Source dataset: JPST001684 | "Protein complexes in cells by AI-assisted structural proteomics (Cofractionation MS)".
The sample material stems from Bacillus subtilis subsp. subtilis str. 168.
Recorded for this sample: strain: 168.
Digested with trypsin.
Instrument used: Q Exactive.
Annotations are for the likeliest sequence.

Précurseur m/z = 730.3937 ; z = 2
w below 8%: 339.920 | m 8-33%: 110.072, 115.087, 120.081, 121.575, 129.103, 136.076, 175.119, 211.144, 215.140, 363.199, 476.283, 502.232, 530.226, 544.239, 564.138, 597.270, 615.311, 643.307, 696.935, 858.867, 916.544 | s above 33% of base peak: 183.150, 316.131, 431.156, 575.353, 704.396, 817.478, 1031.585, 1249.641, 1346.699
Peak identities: 175.119 = y1 | 363.199 = y3 | 476.283 = y4 | 575.353 = y5 | 704.396 = y6 | 817.478 = y7 | 916.544 = y8 | 1031.585 = y9 | 1249.641 = y10 | 1346.699 = y11 | 211.144 = b2 | 544.239 = b4 | 643.307 = b5 | 183.150 = a2 | 615.311 = a5 | 316.131 = internal-PW[Dioxidation] | 431.156 = internal-PW[Dioxidation]D | 530.226 = internal-PW[Dioxidation]DV
Call: IPW[Dioxidation]DVLEVISTR
Reliability: 0.90
Modifications: dioxidation on W3
Theoretical neutral mass: 1458.7718 Da
Precursor mass error: +0.7 ppm
Share of listed intensity explained: 77%
Backbone bonds with an ion: 10 of 11
Observed mass: 1458.773 Da
Residues whose order the peaks leave open: S10-T11